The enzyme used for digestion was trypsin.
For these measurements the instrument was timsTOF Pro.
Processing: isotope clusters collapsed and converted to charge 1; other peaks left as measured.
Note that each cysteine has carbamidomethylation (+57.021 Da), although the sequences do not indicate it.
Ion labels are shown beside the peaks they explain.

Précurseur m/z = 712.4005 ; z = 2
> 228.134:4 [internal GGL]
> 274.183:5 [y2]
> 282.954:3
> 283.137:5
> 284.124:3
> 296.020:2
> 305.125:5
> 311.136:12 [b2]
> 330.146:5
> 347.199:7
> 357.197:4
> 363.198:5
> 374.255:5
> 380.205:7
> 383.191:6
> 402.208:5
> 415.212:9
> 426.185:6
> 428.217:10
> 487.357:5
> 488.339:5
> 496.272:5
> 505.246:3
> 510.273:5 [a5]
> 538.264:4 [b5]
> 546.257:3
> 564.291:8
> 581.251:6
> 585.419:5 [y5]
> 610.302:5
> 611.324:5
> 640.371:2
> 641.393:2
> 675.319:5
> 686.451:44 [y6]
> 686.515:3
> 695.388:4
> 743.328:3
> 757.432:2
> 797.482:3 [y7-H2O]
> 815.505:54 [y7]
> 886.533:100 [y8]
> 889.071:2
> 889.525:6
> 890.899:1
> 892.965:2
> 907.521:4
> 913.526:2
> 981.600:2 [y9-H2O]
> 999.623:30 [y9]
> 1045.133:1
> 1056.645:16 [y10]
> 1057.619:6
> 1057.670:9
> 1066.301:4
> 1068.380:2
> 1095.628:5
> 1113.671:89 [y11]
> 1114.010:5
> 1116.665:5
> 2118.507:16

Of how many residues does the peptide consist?
13 residues in total.

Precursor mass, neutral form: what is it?
Using (m/z − 1.00728) × 2, the mass is 1422.786 Da.

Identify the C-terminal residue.
Arginine (R).

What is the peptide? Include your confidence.
YFGGLAETVLVVR, firm

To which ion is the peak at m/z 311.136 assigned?
What appears at m/z 311.136 is b2, namely the first 2 residues (YF), charge 1+.

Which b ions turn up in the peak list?
b2 and b5.

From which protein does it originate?
Amine oxidase [copper-containing] 3 (AOC3, Q16853), residues 451 to 463.